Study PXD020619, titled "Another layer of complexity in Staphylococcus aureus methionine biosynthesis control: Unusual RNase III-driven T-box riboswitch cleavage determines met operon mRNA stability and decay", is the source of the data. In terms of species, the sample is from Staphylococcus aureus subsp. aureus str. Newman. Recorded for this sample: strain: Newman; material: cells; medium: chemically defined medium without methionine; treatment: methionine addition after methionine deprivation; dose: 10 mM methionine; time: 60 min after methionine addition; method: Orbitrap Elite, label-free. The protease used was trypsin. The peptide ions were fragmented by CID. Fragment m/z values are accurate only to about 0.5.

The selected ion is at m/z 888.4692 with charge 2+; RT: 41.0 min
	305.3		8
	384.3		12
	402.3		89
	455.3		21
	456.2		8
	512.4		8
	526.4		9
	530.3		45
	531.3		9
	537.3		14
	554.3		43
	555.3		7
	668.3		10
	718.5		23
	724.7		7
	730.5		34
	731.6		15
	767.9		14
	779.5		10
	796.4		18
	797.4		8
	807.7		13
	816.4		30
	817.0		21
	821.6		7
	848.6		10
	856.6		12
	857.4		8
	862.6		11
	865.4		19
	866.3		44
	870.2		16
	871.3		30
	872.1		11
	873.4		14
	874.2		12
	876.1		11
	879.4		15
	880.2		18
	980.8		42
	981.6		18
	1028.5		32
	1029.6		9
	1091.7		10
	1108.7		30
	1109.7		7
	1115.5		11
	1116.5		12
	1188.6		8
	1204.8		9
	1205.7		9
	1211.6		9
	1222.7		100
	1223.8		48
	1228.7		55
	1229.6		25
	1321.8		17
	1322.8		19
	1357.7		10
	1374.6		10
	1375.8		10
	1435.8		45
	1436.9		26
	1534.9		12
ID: [Carbamidomethyl]-SPVNVNQSYSIKPGTK
Match confidence: 75%
Neutral mass: 1774.924 Da
Peak assignments:
- y3+, 305.3
- y4-H2O+, 384.3
- y4+, 402.3
- b4+, 455.3
- b4+ M+1, 456.2
- y5-H2O+, 512.4
- a5+, 526.4
- y5+, 530.3
- y5+ M+1, 531.3
- b5-NH3+, 537.3
- b5+, 554.3
- b5+ M+1, 555.3
- b6+, 668.3
- y13++, 718.5
- y7+, 730.5
- y7+ M+1, 731.6
- y14++, 767.9
- b7-NH3+, 779.5
- b7+, 796.4
- b7+ M+1, 797.4
- b8-H2O+, 865.4
- prec-H2O++, 879.4
- y9+, 980.8
- y9+ M+1, 981.6
- b9-H2O+, 1028.5
- b9-H2O+ M+1, 1029.6
- y10+, 1108.7
- y10+ M+1, 1109.7
- b10-H2O+, 1115.5
- b10-NH3+, 1116.5
- y11+, 1222.7
- y11+ M+1, 1223.8
- b11-H2O+, 1228.7
- y12+, 1321.8
- b12-NH3+, 1357.7
- b12+, 1374.6
- b12+ M+1, 1375.8
- y13+, 1435.8
- y13+ M+1, 1436.9
- y14+, 1534.9